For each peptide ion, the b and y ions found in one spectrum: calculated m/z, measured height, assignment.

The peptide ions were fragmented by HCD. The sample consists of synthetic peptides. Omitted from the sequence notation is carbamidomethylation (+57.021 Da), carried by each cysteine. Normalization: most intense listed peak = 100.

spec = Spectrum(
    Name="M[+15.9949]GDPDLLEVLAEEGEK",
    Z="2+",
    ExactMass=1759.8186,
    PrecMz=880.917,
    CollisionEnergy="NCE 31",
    masses=[147.1128,205.0641,320.0911,333.1768,462.2195,532.1708,591.2620,645.2549,662.2991,721.3747,758.3389,775.3832,874.4517,887.3815,986.4500,1003.4942,1116.5782,1229.6624,1344.6893,1441.7421],
    heights=[11,91,100,19,28,6,24,26,47,21,17,54,40,6,5,74,67,25,13,79],
    label=["y1","b2","b3","y3","y4","b5","y5","b6","y6","y13++","b7","y7","y8","b8","b9","y9","y10","y11","y12","y13"]
)

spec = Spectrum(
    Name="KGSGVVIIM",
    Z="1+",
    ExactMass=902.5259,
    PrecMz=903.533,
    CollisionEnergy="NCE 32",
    masses=[186.1237,263.1424,273.1557,330.1772,429.2456,528.3140,641.3981,754.4822],
    heights=[4,5,13,5,55,78,100,49],
    label=["b2","y2","b3","b4","b5","b6","b7","b8"]
)

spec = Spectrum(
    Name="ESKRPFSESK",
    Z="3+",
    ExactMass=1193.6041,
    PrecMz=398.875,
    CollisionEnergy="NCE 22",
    masses=[147.1128,234.1448,347.6740,425.7245,450.2195,481.2405,489.7720,524.7565,533.2880,694.3406],
    heights=[25,100,18,36,20,27,37,87,43,23],
    label=["y1","y2","y6++","y7++","y4","b8++","y8++","b9++","y9++","y6"]
)

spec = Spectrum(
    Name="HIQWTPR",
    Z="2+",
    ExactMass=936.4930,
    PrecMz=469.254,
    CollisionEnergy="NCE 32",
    masses=[175.1190,251.1503,272.1717,373.2194,379.2088,559.2987,565.2881,666.3358,687.3573,800.4413],
    heights=[4,40,8,5,3,21,1,1,100,46],
    label=["y1","b2","y2","y3","b3","y4","b4","b5","y5","y6"]
)

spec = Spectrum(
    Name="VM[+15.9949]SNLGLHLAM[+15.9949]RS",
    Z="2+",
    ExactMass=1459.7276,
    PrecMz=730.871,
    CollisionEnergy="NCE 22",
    masses=[607.8192,678.3497,731.3756,900.4720],
    heights=[1,1,100,1],
    label=["y11++","b12++","b7","y8"]
)

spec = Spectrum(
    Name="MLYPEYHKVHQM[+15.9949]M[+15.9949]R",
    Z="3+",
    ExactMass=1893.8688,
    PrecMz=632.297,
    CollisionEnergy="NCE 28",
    masses=[245.1318,367.6573,408.1952,549.7684,597.2484,631.3000,695.8214,734.3073,744.3477,825.8794,833.3757,882.4214,961.4706],
    heights=[38,1,8,4,2,8,6,3,100,48,2,14,2],
    label=["b2","y5++","b3","y8++","y4","y9++","y10++","y5","y11++","y12++","y6","y13++","y7"]
)

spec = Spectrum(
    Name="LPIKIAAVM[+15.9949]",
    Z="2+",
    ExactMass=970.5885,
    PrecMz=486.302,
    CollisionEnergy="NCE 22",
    masses=[166.0532,211.1441,265.1216,324.2282,336.1588,381.2331,403.7786,407.1959,429.7595,452.3231,520.2800,565.4072,636.4443,648.3749,707.4814,761.4590,806.5499,858.5117],
    heights=[40,10,11,3,6,2,2,3,100,2,3,3,9,8,13,20,42,14],
    label=["y1","b2","y2","b3","y3","y7++","b8++","y4","y8++","b4","y5","b5","b6","y6","b7","y7","b8","y8"]
)

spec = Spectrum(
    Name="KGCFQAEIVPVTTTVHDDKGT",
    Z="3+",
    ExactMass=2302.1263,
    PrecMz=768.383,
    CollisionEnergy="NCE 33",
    masses=[120.0655,177.0870,186.1237,305.1819,311.1443,336.6510,346.1544,346.6629,386.1852,411.1842,420.2089,436.7090,467.7262,487.2329,493.2228,517.2604,535.2358,537.7567,565.7868,621.2814,635.8173,665.8448,672.2947,685.3515,692.3185,771.3632,821.3610,872.4108,934.4451,973.4585,1033.5135,1074.5062,1173.5746,1229.6348,1270.6273],
    heights=[7,5,2,10,10,10,5,12,4,25,12,6,9,6,6,5,17,13,4,18,40,1,54,2,29,16,100,12,81,17,58,28,7,3,32],
    label=["y1","y2","b2","y3","b5++","y6++","b3","b6++","y7++","b7++","y4","y8++","b8++","y9++","b4","b9++","y5","y10++","b10++","b5","y12++","b12++","y6","y13++","b6","y7","b7","y8","b8","y9","b9","y10","y11","b11","y12"]
)

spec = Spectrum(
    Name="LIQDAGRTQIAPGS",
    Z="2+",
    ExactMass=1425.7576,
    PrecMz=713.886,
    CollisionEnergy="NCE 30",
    masses=[163.0713,227.1754,260.1241,331.1612,355.2340,470.2609,492.2671,548.8091,754.4206,855.4683,886.4741,957.5112,983.5269,1072.5382,1096.6110,1167.6481,1200.5967],
    heights=[1,7,100,19,2,2,9,3,1,1,5,4,11,6,14,60,7],
    label=["y2","b2","y3","y4","b3","b4","b9++","b10++","b7","b8","y9","y10","b9","y11","b10","b11","y12"]
)

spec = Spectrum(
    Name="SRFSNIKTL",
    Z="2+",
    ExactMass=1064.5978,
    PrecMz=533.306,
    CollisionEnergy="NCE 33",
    masses=[132.1019,233.1496,244.1404,296.6455,361.2445,391.2088,417.2350,467.7589,478.2408,592.2838,705.3679,833.4628],
    heights=[9,44,5,1,12,2,2,70,4,64,98,100],
    label=["y1","y2","b2","b5++","y3","b3","b7++","b8++","b4","b5","b6","b7"]
)

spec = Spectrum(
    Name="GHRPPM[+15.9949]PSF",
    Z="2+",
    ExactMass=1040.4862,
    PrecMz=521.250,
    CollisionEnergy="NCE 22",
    masses=[166.0863,195.0876,253.1183,346.6685,350.1711,351.1888,395.1949,438.7109,492.7396,691.3120,692.3297,789.3824,847.4131,876.4145],
    heights=[27,30,12,18,71,37,7,63,11,35,100,8,39,10],
    label=["y1","b2","y2","b6++","y3","b3","b7++","b8++","y8++","y6","b6","b7","y7","b8"]
)

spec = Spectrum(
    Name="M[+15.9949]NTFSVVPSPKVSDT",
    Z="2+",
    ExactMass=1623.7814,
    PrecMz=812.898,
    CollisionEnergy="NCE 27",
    masses=[235.0925,262.0856,322.1245,363.1333,510.2017,549.2878,597.2337,646.3406,652.3394,696.3021,733.3727,753.3689,795.3705,830.4254,929.4938,1028.5623,1115.5942,1262.6627,1363.7103],
    heights=[1,42,1,28,9,2,6,34,1,7,7,2,9,100,33,8,16,11,5],
    label=["y2","b2","y3","b3","b4","y5","b5","y6","b12++","b6","y7","b14++","b7","y8","y9","y10","y11","y12","y13"]
)

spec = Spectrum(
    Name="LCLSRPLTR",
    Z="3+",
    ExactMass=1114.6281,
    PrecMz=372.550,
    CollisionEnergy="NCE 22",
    masses=[175.1190,274.1220,315.6732,365.2219,421.7640,486.3035,501.7793],
    heights=[1,9,1,13,94,3,100],
    label=["y1","b2","b5++","y6++","y7++","y4","y8++"]
)